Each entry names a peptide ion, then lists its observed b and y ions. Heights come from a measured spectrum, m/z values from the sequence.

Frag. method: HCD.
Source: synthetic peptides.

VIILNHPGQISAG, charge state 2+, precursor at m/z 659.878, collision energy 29
147.0764 <17> "y2"
213.1598 <100> "b2"
234.1084 <20> "y3"
326.2438 <30> "b3"
347.1925 <4> "y4"
422.7556 <1> "b8(2+)"
439.3279 <4> "b4"
486.7849 <8> "b9(2+)"
497.2592 <1> "y10(2+)"
543.3269 <3> "b10(2+)"
553.3708 <2> "b5"
553.8013 <5> "y11(2+)"
586.8430 <4> "b11(2+)"
610.3433 <1> "y12(2+)"
622.3615 <1> "b12(2+)"
629.3253 <23> "y7"
690.4297 <10> "b6"
766.3842 <5> "y8"
844.5040 <1> "b8"
880.4272 <17> "y9"
972.5625 <22> "b9"
993.5112 <25> "y10"
1085.6466 <17> "b10"
1106.5953 <42> "y11"
1172.6786 <5> "b11"
1219.6793 <2> "y12"

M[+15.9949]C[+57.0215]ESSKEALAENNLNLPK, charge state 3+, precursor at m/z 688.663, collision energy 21
147.1128 <7> "y1"
244.1656 <100> "y2"
308.0733 <19> "b2"
357.2496 <14> "y3"
406.7349 <7> "y7(2+)"
434.6624 <7> "b7(2+)"
437.1159 <11> "b3"
470.1810 <35> "b8(2+)"
471.2926 <12> "y4"
506.7747 <20> "y9(2+)"
524.1479 <5> "b4"
526.7230 <44> "b9(2+)"
562.2416 <44> "b10(2+)"
563.3168 <7> "y10(2+)"
584.3766 <15> "y5"
626.7628 <34> "b11(2+)"
683.7843 <12> "b12(2+)"
698.4196 <16> "y6"
740.8058 <15> "b13(2+)"
797.3478 <15> "b14(2+)"
812.4625 <45> "y7"
814.4361 <22> "y15(2+)"
854.3693 <22> "b15(2+)"
878.9574 <32> "y16(2+)"
910.9113 <72> "b16(2+)"
939.3547 <20> "b8"
941.5051 <44> "y8"
1012.5422 <36> "y9"
1052.4387 <17> "b9"
1123.4758 <8> "b10"

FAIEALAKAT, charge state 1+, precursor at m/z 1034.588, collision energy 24
219.1128 <1> "b2"
319.1976 <11> "y3"
332.1969 <3> "b3"
390.2347 <12> "y4"
461.2395 <5> "b4"
503.3188 <8> "y5"
532.2766 <31> "b5"
574.3559 <8> "y6"
645.3607 <39> "b6"
703.3985 <4> "y7"
716.3978 <57> "b7"
816.4825 <2> "y8"
844.4927 <25> "b8"
915.5298 <100> "b9"

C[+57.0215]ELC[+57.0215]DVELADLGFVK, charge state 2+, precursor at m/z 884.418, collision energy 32
147.1128 <8> "y1"
246.1812 <10> "y2"
290.0805 <100> "b2"
393.2496 <8> "y3"
403.1646 <47> "b3"
450.2711 <25> "y4"
563.1953 <6> "b4"
563.3552 <33> "y5"
603.3243 <2> "y11(2+)"
678.2222 <9> "b5"
678.3821 <20> "y6"
683.3396 <1> "y12(2+)"
749.4192 <23> "y7"
777.2906 <3> "b6"
862.5033 <24> "y8"
906.3332 <4> "b7"
991.5459 <37> "y9"
1019.4172 <1> "b8"
1090.6143 <20> "y10"
1205.6412 <27> "y11"
1365.6719 <34> "y12"
1478.7560 <19> "y13"
1607.7986 <1> "y14"

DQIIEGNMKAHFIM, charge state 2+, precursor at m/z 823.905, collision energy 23
150.0583 <1> "y1"
244.0928 <41> "b2"
263.1424 <4> "y2"
357.1768 <46> "b3"
410.2108 <5> "y3"
470.2609 <19> "b4"
547.2697 <6> "y4"
599.3035 <10> "b5"
618.3068 <5> "y5"
619.3033 <30> "b11(2+)"
645.8203 <12> "y11(2+)"
656.3250 <2> "b6"
692.8375 <80> "b12(2+)"
702.3623 <16> "y12(2+)"
746.4018 <5> "y6"
749.3796 <100> "b13(2+)"
766.3916 <22> "y13(2+)"
770.3679 <2> "b7"
877.4423 <3> "y7"
901.4084 <5> "b8"
991.4852 <4> "y8"
1029.5034 <2> "b9"
1048.5067 <20> "y9"
1100.5405 <4> "b10"
1177.5493 <21> "y10"
1237.5994 <6> "b11"
1290.6333 <12> "y11"
1403.7174 <2> "y12"

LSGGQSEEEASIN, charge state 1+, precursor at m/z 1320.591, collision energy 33
133.0608 <8> "y1"
201.1234 <38> "b2"
315.1663 <19> "b4"
443.2249 <100> "b5"
530.2569 <49> "b6"
659.2995 <61> "b7"
788.3421 <61> "b8"
917.3847 <48> "b9"
988.4218 <31> "b10"
1075.4539 <17> "b11"

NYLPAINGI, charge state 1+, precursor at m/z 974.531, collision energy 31
189.1234 <2> "y2"
278.1135 <40> "b2"
303.1663 <11> "y3"
391.1976 <71> "b3"
416.2504 <6> "y4"
487.2875 <3> "y5"
488.2504 <5> "b4"
559.2875 <15> "b5"
584.3402 <100> "y6"
672.3715 <5> "b6"
697.4243 <12> "y7"

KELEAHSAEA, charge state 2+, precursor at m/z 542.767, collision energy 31
219.0975 <11> "y2"
258.1448 <13> "b2"
354.6874 <57> "b6(2+)"
398.2034 <83> "b7(2+)"
433.7220 <50> "b8(2+)"
498.2433 <100> "b9(2+)"
514.2256 <27> "y5"
571.3086 <25> "b5"
585.2627 <15> "y6"
708.3675 <38> "b6"
714.3053 <16> "y7"
795.3995 <15> "b7"
827.3893 <55> "y8"
866.4366 <19> "b8"
956.4319 <44> "y9"

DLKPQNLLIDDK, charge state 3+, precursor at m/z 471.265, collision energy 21
147.1128 <4> "y1"
229.1183 <16> "b2"
245.6290 <6> "y4(2+)"
262.1397 <21> "y2"
291.6659 <2> "b5(2+)"
302.1711 <7> "y5(2+)"
348.6874 <28> "b6(2+)"
357.2133 <1> "b3"
358.7131 <4> "y6(2+)"
377.1667 <18> "y3"
405.2294 <23> "b7(2+)"
415.7346 <1> "y7(2+)"
461.7715 <4> "b8(2+)"
490.2508 <92> "y4"
518.3135 <1> "b9(2+)"
528.2902 <7> "y9(2+)"
582.3246 <11> "b5"
592.3377 <68> "y10(2+)"
603.3348 <100> "y5"
648.8797 <2> "y11(2+)"
696.3675 <62> "b6"
716.4189 <9> "y6"
809.4516 <25> "b7"
830.4618 <5> "y7"
922.5356 <4> "b8"

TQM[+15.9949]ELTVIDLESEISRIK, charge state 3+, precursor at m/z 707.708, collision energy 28
147.1128 <11> "y1"
230.1135 <60> "b2"
260.1969 <6> "y2"
377.1489 <9> "b3"
416.2980 <3> "y3"
416.7480 <5> "y7(2+)"
481.2693 <3> "y8(2+)"
503.3300 <9> "y4"
506.1915 <7> "b4"
537.8113 <8> "y9(2+)"
595.3248 <7> "y10(2+)"
616.4141 <10> "y5"
619.2756 <5> "b5"
651.8668 <15> "y11(2+)"
701.4010 <17> "y12(2+)"
720.3232 <3> "b6"
745.4567 <9> "y6"
751.9249 <39> "y13(2+)"
808.4669 <32> "y14(2+)"
819.3917 <6> "b7"
832.4887 <28> "y7"
872.9882 <39> "y15(2+)"
932.4758 <2> "b8"
946.5059 <100> "y16(2+)"
961.5313 <18> "y8"
1047.5027 <5> "b9"
1074.6154 <12> "y9"
1189.6423 <18> "y10"
1302.7263 <13> "y11"
1401.7948 <4> "y12"
1502.8424 <4> "y13"

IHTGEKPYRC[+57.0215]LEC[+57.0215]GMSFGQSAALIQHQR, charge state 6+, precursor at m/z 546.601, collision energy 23
175.1190 <5> "y1"
251.1503 <10> "b2"
303.1775 <7> "y2"
341.1932 <5> "y5(2+)"
341.8613 <5> "y9(3+)"
384.5475 <4> "y10(3+)"
397.7352 <9> "y6(2+)"
433.2538 <31> "y7(2+)"
440.2365 <11> "y3"
468.7723 <35> "y8(2+)"
495.5820 <2> "b12(3+)"
512.2883 <100> "y9(2+)"
538.2620 <31> "b5"
548.9255 <4> "b13(3+)"
567.9327 <24> "b14(3+)"
568.2950 <30> "y4"
576.3176 <13> "y10(2+)"
604.8284 <23> "y11(2+)"
611.6129 <11> "b15(3+)"
621.8060 <4> "b10(2+)"
640.6235 <41> "b16(3+)"
640.6332 <41> "y17(3+)"
678.3279 <5> "y18(3+)"
681.3791 <12> "y5"
794.4631 <5> "y6"
851.3954 <9> "b14(2+)"
916.9156 <5> "b15(2+)"
960.4317 <11> "b16(2+)"